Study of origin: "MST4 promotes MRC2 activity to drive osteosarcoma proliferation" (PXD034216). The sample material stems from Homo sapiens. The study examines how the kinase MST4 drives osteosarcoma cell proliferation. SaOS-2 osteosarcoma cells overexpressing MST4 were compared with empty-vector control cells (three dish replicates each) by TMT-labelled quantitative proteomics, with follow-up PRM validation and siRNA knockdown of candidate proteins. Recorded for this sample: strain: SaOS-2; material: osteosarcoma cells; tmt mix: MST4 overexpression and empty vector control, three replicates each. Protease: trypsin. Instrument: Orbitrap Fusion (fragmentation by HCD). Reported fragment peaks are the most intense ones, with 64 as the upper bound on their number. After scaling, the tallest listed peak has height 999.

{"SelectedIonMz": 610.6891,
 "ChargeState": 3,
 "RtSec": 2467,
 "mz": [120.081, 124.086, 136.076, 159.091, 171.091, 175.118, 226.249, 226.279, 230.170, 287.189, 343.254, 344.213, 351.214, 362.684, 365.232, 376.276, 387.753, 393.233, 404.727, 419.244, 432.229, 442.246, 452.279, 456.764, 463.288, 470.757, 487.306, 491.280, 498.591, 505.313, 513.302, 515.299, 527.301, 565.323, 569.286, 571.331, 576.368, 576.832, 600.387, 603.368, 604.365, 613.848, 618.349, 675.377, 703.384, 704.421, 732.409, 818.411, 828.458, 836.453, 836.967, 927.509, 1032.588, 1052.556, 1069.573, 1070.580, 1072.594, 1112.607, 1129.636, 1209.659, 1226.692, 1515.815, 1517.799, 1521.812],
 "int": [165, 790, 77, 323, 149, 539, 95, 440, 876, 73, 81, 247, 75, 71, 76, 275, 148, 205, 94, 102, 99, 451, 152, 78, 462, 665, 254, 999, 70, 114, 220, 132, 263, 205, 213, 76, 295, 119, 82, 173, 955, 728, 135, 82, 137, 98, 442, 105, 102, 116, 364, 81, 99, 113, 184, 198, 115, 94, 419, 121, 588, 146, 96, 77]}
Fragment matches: [(120.081, "immonium F"), (175.118, "y1"), (230.170, "whole tag"), (287.189, "b1"), (344.213, "b2"), (387.753, "y4^2"), (452.279, "y5^2"), (463.288, "a3"), (491.280, "b3"), (565.323, "y7^2"), (576.368, "a4"), (600.387, "int. EIK[TMT6plex]"), (604.365, "b4"), (613.848, "y8^2"), (828.458, "b11^2"), (927.509, "b7"), (1032.588, "y6"), (1112.607, "y7-NH3"), (1129.636, "y7"), (1209.659, "y8-NH3"), (1226.692, "y8")]
Likeliest peptide: [TMT6plex]-GGFLPPEEIK[TMT6plex]ER
Estimated probability: 0.99
Mods: a TMT 6/10/11-plex tag on the N-terminus and a TMT 6/10/11-plex tag on K10
Formula: C78[13C]8H138N18[15N]2O23
Explained intensity: 48%
Measured neutral mass: 1829.045 Da
Order taken from the database: I9-E11